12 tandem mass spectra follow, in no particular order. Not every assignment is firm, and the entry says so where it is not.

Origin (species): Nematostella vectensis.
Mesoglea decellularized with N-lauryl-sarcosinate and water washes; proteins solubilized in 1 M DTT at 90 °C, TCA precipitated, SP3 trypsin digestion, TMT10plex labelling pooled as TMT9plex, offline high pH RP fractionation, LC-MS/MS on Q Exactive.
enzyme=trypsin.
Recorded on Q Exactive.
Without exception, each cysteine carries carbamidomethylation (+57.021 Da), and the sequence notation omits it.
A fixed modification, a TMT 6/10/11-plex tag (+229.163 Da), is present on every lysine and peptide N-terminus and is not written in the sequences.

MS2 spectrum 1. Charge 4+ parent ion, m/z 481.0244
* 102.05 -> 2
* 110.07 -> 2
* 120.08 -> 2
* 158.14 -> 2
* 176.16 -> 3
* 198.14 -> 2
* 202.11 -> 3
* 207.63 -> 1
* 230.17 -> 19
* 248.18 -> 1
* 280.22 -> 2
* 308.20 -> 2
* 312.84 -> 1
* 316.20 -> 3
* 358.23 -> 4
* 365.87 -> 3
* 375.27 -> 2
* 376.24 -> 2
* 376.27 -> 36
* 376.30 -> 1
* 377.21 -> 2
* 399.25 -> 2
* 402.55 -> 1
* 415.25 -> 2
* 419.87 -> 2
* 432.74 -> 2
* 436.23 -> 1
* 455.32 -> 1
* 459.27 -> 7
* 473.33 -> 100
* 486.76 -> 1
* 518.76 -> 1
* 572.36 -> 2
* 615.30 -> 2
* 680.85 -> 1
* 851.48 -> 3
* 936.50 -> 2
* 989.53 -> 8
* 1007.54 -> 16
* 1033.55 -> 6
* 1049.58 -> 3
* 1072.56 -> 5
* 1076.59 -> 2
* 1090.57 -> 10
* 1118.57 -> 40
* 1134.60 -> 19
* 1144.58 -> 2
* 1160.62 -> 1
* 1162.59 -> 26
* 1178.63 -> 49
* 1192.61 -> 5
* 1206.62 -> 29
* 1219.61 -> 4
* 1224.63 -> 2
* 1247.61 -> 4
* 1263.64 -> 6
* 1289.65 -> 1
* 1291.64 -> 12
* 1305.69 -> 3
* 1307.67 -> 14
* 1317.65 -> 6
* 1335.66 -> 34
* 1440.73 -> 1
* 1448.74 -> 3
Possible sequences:
#1 QTLLGVTPEELPK plus a calcium ion in place of two protons (+37.947 Da), site not determined (probable)
Interpreted peaks: immonium E = 102.05, whole tag = 230.17, b1 = 358.23, y1 = 376.27, y2-H2O = 455.32, b2 = 459.27, y2 = 473.33, b3 = 572.36, a9 = 1178.63, b9 = 1206.62, y9-NH3 = 1219.61, a10 = 1307.67, b10-H2O = 1317.65, b10 = 1335.66, b11 = 1448.74

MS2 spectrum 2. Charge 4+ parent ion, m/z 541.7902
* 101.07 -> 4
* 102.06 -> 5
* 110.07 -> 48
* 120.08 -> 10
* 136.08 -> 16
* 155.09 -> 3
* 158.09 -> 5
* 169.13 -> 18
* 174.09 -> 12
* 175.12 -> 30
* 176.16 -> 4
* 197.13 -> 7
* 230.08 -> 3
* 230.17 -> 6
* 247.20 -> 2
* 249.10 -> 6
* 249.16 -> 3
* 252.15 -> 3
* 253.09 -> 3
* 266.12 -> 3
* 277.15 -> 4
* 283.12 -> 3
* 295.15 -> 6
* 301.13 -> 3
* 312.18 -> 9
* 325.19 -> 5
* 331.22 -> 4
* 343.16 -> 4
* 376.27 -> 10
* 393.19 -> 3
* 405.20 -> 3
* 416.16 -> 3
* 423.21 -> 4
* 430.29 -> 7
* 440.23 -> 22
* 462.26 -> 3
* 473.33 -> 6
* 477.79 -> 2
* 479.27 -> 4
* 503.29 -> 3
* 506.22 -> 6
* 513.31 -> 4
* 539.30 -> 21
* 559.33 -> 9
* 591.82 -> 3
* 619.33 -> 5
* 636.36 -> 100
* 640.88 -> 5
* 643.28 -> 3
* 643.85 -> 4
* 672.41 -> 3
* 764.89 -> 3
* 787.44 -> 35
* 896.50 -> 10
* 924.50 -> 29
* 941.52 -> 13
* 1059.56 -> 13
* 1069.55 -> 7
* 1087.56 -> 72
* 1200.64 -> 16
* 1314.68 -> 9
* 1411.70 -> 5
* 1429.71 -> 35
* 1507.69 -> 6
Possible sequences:
#1 TVELDH[Oxidation]FLNDVPVQHR (uncertain)
Interpreted peaks: immonium Q = 101.07, immonium E = 102.06, immonium H = 110.07, immonium F = 120.08, y1-NH3 = 158.09, internal VP-CO = 169.13, y1 = 175.12, internal VP = 197.13, internal ND = 230.08, whole tag = 230.17, internal QH = 266.12, y2-NH3 = 295.15, internal H[Oxidation]F = 301.13, y2 = 312.18, internal PVQ = 325.19, b1 = 331.22, internal LND = 343.16, internal DH[Oxidation]F = 416.16, y3-NH3 = 423.21, b2 = 430.29, y3 = 440.23, y4 = 539.30, b3 = 559.33, b8-H2O^2 = 591.82, y5-NH3 = 619.33, y5 = 636.36, b4 = 672.41, b11^2 = 764.89, b5 = 787.44, y9-H2O = 1059.56, b7-H2O = 1069.55, b7 = 1087.56, b8 = 1200.64, b9 = 1314.68, b10-H2O = 1411.70, b10 = 1429.71

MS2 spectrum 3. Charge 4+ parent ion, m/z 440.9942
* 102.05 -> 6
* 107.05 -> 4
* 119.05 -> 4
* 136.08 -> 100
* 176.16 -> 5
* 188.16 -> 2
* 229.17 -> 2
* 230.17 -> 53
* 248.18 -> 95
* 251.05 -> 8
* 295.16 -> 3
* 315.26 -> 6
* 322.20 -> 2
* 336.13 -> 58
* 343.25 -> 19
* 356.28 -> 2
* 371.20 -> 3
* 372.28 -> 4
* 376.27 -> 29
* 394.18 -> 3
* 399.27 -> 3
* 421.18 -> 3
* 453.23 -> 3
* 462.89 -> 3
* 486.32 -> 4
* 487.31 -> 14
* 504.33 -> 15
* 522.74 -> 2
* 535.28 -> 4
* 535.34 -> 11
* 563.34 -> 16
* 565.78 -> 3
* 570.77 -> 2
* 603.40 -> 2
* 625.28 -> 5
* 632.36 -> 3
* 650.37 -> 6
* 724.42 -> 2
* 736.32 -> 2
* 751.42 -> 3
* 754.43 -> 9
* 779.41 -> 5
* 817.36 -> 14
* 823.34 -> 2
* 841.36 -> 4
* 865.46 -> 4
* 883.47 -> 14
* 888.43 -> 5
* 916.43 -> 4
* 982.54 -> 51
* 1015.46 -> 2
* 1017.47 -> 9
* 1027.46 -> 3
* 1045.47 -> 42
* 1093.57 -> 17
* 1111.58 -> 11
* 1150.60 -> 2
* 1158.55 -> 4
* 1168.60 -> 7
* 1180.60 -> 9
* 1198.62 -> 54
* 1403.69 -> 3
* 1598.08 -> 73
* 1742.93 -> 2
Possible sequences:
#1 LGYSEVELVQK with a calcium ion in place of two protons (+37.947 Da); the site is not settled (probable)
Interpreted peaks: immonium E = 102.05, immonium Y = 136.08, whole tag = 230.17, a1 = 315.26, b1 = 343.25, a2 = 372.28, y1 = 376.27, y2-H2O = 486.32, y2-NH3 = 487.31, y2 = 504.33, a3 = 535.34, b3 = 563.34, y3 = 603.40, b4-H2O = 632.36, b4 = 650.37, a5 = 751.42, b5 = 779.41, y5-H2O = 865.46, y5 = 883.47, y6 = 982.54, a7 = 1017.47, b7-H2O = 1027.46, b7 = 1045.47, y7-H2O = 1093.57, y7 = 1111.58, b8 = 1158.55, y8-H2O = 1180.60, y8 = 1198.62

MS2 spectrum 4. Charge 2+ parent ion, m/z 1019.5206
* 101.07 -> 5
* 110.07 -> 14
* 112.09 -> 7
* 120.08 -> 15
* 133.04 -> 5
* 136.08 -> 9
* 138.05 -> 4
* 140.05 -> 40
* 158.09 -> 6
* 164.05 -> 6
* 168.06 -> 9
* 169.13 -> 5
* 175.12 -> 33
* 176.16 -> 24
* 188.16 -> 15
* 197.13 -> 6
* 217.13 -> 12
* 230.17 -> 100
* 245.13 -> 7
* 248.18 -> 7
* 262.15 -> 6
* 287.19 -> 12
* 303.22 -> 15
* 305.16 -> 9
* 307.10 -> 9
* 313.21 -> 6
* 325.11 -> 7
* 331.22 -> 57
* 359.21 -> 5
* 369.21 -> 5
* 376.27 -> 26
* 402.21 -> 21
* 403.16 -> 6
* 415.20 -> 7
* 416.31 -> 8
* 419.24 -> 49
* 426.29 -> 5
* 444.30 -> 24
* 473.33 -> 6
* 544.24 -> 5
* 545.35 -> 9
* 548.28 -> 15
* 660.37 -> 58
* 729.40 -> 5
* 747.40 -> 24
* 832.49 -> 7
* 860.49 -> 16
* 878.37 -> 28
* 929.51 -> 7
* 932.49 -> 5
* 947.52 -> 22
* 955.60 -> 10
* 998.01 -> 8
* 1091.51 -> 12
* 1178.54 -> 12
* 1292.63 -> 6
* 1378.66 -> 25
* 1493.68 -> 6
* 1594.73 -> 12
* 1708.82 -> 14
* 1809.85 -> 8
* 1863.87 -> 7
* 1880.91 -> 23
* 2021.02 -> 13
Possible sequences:
#1 TITDSISPVW[Dioxidation]EEPFR (probable)
Interpreted peaks: immonium R-NH3 = 112.09, immonium F = 120.08, y1-NH3 = 158.09, internal PV-CO = 169.13, y1 = 175.12, internal PV = 197.13, internal PF-CO = 217.13, whole tag = 230.17, internal PF = 245.13, a1 = 303.22, y2-NH3 = 305.16, b1 = 331.22, y3-NH3 = 402.21, internal PVW[Dioxidation] = 415.20, a2 = 416.31, y3 = 419.24, b2-H2O = 426.29, b2 = 444.30, internal PVW[Dioxidation]E = 544.24, b3 = 545.35, y4 = 548.28, b4 = 660.37, b5-H2O = 729.40, b5 = 747.40, a6 = 832.49, b6 = 860.49, y6-NH3 = 878.37, b7-H2O = 929.51, b7 = 947.52, y8 = 1091.51, y9 = 1178.54, y11 = 1378.66, y12 = 1493.68, y13 = 1594.73

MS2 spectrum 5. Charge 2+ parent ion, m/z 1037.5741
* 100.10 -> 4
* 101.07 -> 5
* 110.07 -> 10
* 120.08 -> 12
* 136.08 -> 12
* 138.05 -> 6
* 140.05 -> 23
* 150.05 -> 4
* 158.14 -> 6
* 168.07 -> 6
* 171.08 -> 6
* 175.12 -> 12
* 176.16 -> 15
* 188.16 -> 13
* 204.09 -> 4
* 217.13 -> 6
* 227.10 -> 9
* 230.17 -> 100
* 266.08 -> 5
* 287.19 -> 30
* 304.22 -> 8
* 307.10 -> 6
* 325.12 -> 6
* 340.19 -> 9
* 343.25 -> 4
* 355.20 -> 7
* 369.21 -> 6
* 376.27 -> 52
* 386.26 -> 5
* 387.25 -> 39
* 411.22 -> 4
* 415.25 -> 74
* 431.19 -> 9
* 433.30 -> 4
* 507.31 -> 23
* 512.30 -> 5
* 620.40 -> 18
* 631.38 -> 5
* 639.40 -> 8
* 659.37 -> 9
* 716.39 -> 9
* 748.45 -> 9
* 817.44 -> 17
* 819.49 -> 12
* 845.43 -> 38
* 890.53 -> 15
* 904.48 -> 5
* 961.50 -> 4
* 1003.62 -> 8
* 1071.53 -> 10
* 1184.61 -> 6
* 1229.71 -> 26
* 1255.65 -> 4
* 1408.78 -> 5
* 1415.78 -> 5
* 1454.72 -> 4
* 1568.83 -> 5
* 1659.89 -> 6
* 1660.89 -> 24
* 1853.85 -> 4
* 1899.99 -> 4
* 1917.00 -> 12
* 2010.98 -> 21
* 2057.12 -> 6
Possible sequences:
#1 GQPFGEPEIAAQLMK (favoured)
Interpreted peaks: immonium Q = 101.07, immonium F = 120.08, internal EP = 227.10, whole tag = 230.17, b1 = 287.19, internal PEI = 340.19, y1 = 376.27, a2 = 387.25, internal PEIA = 411.22, b2 = 415.25, internal PFGE = 431.19, y2 = 507.31, b3 = 512.30, y3 = 620.40, a4 = 631.38, b4 = 659.37, b5 = 716.39, y4 = 748.45, a6 = 817.44, y5 = 819.49, b6 = 845.43, y6 = 890.53, y7 = 1003.62, b8 = 1071.53, b9 = 1184.61, y9 = 1229.71, b10 = 1255.65, y11 = 1415.78, y13 = 1659.89

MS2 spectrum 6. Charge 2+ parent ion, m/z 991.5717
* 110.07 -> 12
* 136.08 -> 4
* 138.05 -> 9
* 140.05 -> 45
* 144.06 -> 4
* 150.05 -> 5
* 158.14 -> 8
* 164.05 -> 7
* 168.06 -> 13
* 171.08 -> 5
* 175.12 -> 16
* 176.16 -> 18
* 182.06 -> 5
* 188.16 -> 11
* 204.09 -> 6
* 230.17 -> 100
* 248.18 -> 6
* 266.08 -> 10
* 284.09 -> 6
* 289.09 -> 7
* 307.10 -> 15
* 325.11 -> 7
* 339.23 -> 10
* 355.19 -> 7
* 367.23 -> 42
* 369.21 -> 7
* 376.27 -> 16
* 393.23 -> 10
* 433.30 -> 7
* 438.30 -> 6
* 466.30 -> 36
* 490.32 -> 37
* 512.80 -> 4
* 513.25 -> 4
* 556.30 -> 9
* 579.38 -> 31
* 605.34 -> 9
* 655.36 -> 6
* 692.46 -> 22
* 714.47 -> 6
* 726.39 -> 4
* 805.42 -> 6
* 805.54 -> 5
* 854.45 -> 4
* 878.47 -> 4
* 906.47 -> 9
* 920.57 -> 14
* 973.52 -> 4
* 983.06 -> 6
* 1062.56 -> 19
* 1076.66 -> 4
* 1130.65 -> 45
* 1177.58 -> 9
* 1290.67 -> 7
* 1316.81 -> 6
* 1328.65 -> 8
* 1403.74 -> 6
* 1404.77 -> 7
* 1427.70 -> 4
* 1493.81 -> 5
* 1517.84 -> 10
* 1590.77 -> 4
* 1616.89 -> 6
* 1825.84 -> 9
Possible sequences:
#1 HVLIIDGVTAEDGGK (secure)
Interpreted peaks: immonium H = 110.07, whole tag = 230.17, a1 = 339.23, b1 = 367.23, y1 = 376.27, y2 = 433.30, a2 = 438.30, b2 = 466.30, y3 = 490.32, b3 = 579.38, y4 = 605.34, b4 = 692.46, y6 = 805.42, b5 = 805.54, y7 = 906.47, b6 = 920.57, parent-NH3^2 = 983.06, y9 = 1062.56, b8 = 1076.66, y10 = 1177.58, y11 = 1290.67

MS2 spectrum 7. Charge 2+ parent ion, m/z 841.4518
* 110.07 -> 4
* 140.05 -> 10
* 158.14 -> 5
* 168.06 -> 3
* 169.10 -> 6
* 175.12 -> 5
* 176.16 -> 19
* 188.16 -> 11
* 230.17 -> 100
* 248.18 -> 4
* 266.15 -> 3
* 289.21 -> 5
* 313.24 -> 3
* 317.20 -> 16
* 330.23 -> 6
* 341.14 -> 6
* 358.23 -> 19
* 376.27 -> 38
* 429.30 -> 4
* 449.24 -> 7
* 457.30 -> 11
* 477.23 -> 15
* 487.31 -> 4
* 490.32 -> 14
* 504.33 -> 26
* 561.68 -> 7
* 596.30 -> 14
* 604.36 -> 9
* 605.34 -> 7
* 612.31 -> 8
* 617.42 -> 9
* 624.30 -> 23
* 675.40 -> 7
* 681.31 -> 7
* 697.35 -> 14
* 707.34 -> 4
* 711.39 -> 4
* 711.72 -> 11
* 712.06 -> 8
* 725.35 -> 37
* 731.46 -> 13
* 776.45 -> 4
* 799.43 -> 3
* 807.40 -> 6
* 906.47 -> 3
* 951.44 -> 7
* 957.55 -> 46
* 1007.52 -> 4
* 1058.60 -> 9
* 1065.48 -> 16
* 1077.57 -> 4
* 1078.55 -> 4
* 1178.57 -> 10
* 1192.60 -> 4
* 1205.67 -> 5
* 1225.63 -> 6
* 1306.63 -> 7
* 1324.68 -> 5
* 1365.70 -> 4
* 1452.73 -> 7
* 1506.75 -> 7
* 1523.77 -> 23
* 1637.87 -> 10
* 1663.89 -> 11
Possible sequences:
#1 QVFATVSDDNK (probable)
Interpreted peaks: whole tag = 230.17, a1 = 330.23, b1 = 358.23, y1 = 376.27, a2 = 429.30, b2 = 457.30, y2 = 490.32, b3 = 604.36, y3 = 605.34, b4 = 675.40, b5 = 776.45, y5 = 807.40, y6 = 906.47, y7 = 1007.52, b8 = 1077.57, y8 = 1078.55, b9 = 1192.60, y9 = 1225.63

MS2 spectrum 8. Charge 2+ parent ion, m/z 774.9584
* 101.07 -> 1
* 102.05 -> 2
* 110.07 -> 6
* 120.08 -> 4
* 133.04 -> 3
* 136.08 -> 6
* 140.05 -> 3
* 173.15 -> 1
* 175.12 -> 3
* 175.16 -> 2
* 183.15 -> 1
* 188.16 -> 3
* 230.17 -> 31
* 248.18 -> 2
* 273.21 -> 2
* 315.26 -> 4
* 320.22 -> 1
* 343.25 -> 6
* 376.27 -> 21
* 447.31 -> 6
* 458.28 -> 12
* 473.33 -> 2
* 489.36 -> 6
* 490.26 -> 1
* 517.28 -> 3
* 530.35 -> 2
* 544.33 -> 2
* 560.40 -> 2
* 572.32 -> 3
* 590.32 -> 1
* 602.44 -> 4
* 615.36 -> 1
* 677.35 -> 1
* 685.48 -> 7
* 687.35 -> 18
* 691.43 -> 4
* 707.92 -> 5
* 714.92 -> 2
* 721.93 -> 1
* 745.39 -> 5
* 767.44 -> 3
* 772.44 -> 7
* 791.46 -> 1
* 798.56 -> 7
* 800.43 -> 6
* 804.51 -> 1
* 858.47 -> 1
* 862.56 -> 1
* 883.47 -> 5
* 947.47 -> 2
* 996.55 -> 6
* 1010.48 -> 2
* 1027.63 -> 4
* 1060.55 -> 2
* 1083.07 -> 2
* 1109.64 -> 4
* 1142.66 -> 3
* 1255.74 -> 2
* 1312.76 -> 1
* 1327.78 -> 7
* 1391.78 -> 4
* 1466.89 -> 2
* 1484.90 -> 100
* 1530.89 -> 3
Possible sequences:
#1 LDNDIM[Oxidation]LIK (secure)
Interpreted peaks: whole tag = 230.17, a1 = 315.26, b1 = 343.25, y1 = 376.27, b2 = 458.28, y2 = 489.36, a3 = 544.33, b3 = 572.32, y3 = 602.44, y4-CH4SO = 685.48, b4 = 687.35, a5 = 772.44, y5-CH4SO = 798.56, b5 = 800.43, y5 = 862.56, b6-CH4SO = 883.47, b6 = 947.47, b7-CH4SO = 996.55, y7-CH4SO = 1027.63, b7 = 1060.55, b8-CH4SO = 1109.64, y8-CH4SO = 1142.66

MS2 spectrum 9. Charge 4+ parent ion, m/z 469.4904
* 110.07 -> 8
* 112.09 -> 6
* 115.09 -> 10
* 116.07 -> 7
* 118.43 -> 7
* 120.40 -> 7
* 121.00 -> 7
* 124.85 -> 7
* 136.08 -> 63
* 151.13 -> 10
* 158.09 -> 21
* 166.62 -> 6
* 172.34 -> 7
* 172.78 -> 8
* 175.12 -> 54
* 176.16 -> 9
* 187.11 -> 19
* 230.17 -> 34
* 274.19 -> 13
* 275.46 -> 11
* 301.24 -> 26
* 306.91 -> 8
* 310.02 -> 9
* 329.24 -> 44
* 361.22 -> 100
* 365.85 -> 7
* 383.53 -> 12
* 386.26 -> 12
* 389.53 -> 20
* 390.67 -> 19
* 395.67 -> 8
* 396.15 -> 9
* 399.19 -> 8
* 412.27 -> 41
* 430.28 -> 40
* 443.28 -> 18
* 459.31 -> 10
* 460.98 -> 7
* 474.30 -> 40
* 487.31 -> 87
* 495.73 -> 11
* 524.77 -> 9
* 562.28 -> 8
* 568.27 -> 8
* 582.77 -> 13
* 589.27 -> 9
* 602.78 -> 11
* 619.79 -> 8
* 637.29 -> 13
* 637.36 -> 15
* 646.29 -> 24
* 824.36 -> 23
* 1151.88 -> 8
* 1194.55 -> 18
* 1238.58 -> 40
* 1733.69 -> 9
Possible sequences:
#1 VTGPSDVISDYISVR, carrying a calcium ion in place of two protons (+37.947 Da) at an undetermined site (probable)
Interpreted peaks: immonium R-NH3 = 112.09, immonium Y = 136.08, y1-NH3 = 158.09, y1 = 175.12, internal SV = 187.11, whole tag = 230.17, y2 = 274.19, a1 = 301.24, b1 = 329.24, y3 = 361.22, y6^2 = 395.67, internal PSDV = 399.19, b2-H2O = 412.27, b2 = 430.28, a3 = 459.31, y4 = 474.30, b3 = 487.31, y8^2 = 495.73, y10^2 = 602.78, y11-H2O^2 = 637.29, y5 = 637.36, y11^2 = 646.29, b10 = 1238.58

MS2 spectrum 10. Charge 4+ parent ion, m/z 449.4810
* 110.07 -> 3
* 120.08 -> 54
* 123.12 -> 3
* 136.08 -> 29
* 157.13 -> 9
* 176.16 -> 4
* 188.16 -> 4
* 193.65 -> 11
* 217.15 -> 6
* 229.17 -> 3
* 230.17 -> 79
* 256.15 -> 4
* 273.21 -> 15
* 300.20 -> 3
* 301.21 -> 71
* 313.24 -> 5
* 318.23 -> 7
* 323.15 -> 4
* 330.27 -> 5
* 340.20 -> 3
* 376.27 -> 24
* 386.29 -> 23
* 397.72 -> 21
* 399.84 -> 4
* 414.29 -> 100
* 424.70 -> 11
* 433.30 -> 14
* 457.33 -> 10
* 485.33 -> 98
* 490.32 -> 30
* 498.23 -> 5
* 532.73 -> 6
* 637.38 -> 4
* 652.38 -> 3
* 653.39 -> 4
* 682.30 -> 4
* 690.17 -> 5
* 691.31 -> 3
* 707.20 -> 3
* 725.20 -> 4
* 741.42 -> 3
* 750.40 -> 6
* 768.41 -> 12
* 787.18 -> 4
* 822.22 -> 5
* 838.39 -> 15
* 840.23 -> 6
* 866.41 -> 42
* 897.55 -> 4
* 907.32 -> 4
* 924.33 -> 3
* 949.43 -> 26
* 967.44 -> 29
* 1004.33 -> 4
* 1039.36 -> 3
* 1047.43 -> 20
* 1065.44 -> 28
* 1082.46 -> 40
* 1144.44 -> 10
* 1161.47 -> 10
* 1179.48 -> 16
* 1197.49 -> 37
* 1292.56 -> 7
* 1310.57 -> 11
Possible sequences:
#1 AIAIDDEYFGGK and a calcium ion in place of two protons (+37.947 Da), position not fixed by the fragments (probable)
Interpreted peaks: immonium F = 120.08, immonium Y = 136.08, y2^2 = 217.15, whole tag = 230.17, a1 = 273.21, b1 = 301.21, y1 = 376.27, a2 = 386.29, b2 = 414.29, y2 = 433.30, a3 = 457.33, b3 = 485.33, y3 = 490.32, y7-H2O^2 = 532.73, y4 = 637.38, y10-H2O^2 = 682.30, y10^2 = 691.31, y6-H2O = 949.43, y6 = 967.44, y7-NH3 = 1065.44, y7 = 1082.46, y8-H2O = 1179.48, y8 = 1197.49, y9-H2O = 1292.56, y9 = 1310.57

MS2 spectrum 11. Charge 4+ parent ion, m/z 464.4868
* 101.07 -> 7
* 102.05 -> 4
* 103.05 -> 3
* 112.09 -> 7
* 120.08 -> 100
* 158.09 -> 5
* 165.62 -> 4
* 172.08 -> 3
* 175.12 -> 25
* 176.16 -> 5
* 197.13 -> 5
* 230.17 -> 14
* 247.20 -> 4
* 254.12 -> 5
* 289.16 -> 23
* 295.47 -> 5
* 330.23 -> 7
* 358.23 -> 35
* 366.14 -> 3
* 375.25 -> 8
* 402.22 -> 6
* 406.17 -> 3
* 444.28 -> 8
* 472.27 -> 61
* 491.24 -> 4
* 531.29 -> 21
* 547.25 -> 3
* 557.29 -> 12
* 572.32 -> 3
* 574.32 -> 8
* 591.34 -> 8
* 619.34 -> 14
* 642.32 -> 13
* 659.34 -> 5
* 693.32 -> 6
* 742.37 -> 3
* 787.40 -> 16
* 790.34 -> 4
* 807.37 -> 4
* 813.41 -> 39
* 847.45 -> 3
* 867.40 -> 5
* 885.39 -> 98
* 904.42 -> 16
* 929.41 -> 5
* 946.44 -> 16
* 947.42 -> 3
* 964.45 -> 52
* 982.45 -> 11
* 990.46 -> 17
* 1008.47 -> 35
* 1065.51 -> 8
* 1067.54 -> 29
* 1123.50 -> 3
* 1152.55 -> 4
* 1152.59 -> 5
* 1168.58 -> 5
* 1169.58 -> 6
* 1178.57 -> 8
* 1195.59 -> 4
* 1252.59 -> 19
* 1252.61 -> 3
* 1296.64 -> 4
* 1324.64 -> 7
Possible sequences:
#1 QNFLDPLTQLENR with a calcium ion in place of two protons (+37.947 Da); the site is not settled (probable)
Interpreted peaks: immonium Q = 101.07, immonium E = 102.05, immonium R-NH3 = 112.09, immonium F = 120.08, y1-NH3 = 158.09, y1 = 175.12, whole tag = 230.17, y2 = 289.16, a1 = 330.23, b1 = 358.23, a2 = 444.28, b2 = 472.27, y4 = 531.29, a3 = 591.34, b3 = 619.34, y5-NH3 = 642.32, y5 = 659.34, b5 = 885.39, b6 = 982.45, y9 = 1123.50, b8-H2O = 1178.57, a9 = 1296.64, b9 = 1324.64

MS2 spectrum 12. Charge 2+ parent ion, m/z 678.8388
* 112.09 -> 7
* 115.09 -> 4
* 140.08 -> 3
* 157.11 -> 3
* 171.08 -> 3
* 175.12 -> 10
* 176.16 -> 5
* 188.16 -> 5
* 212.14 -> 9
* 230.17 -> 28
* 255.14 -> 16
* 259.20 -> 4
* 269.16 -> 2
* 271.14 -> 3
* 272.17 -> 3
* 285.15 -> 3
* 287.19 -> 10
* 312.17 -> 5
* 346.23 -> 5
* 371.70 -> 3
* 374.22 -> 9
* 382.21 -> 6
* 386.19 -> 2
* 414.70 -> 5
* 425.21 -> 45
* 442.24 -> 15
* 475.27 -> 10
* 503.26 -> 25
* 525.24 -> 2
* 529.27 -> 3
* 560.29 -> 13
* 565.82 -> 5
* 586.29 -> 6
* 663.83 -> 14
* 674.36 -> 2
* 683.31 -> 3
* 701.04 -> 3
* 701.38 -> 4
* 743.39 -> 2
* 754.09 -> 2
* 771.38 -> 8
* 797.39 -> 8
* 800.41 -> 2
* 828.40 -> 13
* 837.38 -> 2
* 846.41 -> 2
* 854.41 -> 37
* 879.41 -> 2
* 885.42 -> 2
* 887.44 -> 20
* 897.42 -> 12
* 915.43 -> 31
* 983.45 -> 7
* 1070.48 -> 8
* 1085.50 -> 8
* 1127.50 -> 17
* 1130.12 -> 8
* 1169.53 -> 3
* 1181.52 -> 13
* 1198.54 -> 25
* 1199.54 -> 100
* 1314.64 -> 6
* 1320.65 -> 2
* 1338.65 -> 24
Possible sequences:
#1 GSEGPNGSP[Oxidation]GPR (favoured)
Interpreted peaks: immonium R-NH3 = 112.09, y1-H2O = 157.11, internal P[Oxidation]G = 171.08, y1 = 175.12, whole tag = 230.17, y2-NH3 = 255.14, a1 = 259.20, y2 = 272.17, b1 = 287.19, y3-NH3 = 312.17, a2 = 346.23, b2 = 374.22, y4-NH3 = 425.21, y4 = 442.24, a3 = 475.27, b3 = 503.26, y5 = 529.27, b4 = 560.29, y6 = 586.29, y7-NH3 = 683.31, a6 = 743.39, b6 = 771.38, y8 = 797.39, a7 = 800.41, b7 = 828.40, y9-NH3 = 837.38, y9 = 854.41, a8 = 887.44, b8-H2O = 897.42, b8 = 915.43, y10 = 983.45, y11 = 1070.48, b10 = 1085.50